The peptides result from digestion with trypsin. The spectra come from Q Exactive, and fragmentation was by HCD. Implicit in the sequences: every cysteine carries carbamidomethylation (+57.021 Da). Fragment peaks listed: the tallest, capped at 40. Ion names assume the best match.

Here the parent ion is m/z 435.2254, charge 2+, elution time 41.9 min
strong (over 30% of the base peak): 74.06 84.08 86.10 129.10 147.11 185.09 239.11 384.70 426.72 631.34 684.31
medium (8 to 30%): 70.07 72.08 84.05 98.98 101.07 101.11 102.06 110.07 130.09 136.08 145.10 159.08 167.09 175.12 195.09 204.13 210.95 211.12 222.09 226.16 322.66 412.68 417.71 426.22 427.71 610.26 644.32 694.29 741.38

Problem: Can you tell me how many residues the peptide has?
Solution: It contains 7 residues.

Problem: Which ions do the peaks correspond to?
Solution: 147.11 = y1 | 631.34 = y5 | 384.70 = y6^2+ | 239.11 = b2 | 610.26 = b5 | 129.10 = y1-18 | 130.09 = y1-17 | 74.06 = a1 | 211.12 = a2 | 84.05 = Imm-E-18 | 84.08 = Imm-K-17 | 86.10 = Imm-L/I | 101.07 = Imm-Q | 101.11 = Imm-K | 102.06 = Imm-E | 110.07 = Imm-H

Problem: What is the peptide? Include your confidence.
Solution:
#1 THEQNLK, 90%